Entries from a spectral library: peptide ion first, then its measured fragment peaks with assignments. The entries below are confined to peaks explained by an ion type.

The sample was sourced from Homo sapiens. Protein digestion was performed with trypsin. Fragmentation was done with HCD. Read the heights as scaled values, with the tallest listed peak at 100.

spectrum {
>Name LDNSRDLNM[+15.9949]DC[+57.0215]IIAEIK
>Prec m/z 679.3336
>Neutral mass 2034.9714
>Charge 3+
Peak, m/e, int %, ion
1, 129.103, 51, y1-18
2, 130.087, 37, y1-17
3, 133.044, 17, imm(C(cam))
4, 147.113, 73, y1
5, 201.124, 61, a2
6, 228.135, 18, LN internal
7, 229.119, 58, b2
8, 260.198, 71, y2
9, 314.171, 22, IAE internal
10, 343.161, 26, b3
11, 460.277, 61, y4
12, 538.247, 18, b9^2
13, 573.362, 100, y5
14, 595.763, 27, b10^2
15, 686.446, 47, y6
16, 701.321, 32, b6
17, 814.412, 25, b7
18, 846.479, 48, y7
19, 872.441, 21, y15-64^2
20, 904.440, 53, y15^2
21, 928.451, 41, b8
22, 953.449, 20, y16-17^2
23, 961.505, 32, y8
24, 961.954, 51, y16^2
}
Reliability: secure

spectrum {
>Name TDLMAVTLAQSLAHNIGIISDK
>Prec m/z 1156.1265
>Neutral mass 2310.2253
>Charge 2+
Peak, m/e, int %, ion
1, 147.113, 13, y1
2, 203.085, 9, MA internal
3, 217.082, 28, b2
4, 245.132, 12, LM internal
5, 262.140, 16, y2
6, 316.170, 14, LMA internal
7, 330.167, 100, b3
8, 349.172, 54, y3
9, 360.160, 12, DLM internal
10, 431.195, 13, DLMA internal
11, 461.207, 27, b4
12, 462.256, 36, y4
13, 504.249, 16, a5
14, 514.234, 20, b5-18
15, 532.244, 57, b5
16, 631.313, 19, b6
17, 632.362, 37, y6
18, 714.350, 16, b7-18
19, 732.361, 11, b7
20, 745.447, 16, y7
21, 827.436, 10, b8-18
22, 859.490, 31, y8
23, 996.549, 38, y9
24, 1049.575, 12, y10-18
25, 1067.587, 25, y10
26, 1180.671, 11, y11
27, 1267.703, 27, y12
28, 1378.738, 16, y13-17
29, 1395.763, 14, y13
30, 1466.799, 40, y14
31, 1579.885, 17, y15
32, 1680.927, 29, y16
}
Reliability: secure